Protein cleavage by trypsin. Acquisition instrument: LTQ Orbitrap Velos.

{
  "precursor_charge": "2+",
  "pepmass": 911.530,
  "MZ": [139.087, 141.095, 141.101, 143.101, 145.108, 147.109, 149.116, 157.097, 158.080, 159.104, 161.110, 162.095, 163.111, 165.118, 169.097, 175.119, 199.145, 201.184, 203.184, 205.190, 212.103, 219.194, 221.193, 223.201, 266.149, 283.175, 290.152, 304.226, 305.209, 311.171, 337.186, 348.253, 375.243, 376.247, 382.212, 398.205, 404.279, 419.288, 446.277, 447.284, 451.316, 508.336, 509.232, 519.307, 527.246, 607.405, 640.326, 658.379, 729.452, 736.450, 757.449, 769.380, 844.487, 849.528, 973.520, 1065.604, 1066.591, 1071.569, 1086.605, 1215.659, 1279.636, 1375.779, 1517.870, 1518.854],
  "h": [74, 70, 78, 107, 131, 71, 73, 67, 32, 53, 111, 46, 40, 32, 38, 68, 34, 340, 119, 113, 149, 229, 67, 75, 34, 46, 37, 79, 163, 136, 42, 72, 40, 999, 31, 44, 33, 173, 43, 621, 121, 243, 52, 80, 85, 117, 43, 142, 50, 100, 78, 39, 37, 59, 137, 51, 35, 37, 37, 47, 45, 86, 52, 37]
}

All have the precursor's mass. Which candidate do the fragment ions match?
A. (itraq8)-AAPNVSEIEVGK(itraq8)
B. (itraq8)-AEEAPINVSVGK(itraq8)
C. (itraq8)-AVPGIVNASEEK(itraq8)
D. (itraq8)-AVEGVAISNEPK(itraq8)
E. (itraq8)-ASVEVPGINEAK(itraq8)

A, (itraq8)-AAPNVSEIEVGK(itraq8).

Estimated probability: 99%
Assigned peaks:
- 141.10: internal AP-28
- 157.10: internal VG
- 169.10: internal AP
- 212.10: internal PN
- 305.21: cleaved tag
- 311.17: internal PNV
- 348.25: a1
- 376.25: b1
- 419.29: a2
- 447.28: b2
- 451.32: y1
- 508.34: y2
- 527.25: internal PNVSE
- 607.41: y3
- 640.33: internal PNVSEI
- 658.38: b4
- 729.45: a5
- 736.45: y4
- 757.45: b5
- 844.49: b6
- 849.53: y5
- 973.52: b7
- 1065.60: y7
- 1086.61: b8
- 1215.66: b9
- 1375.78: y10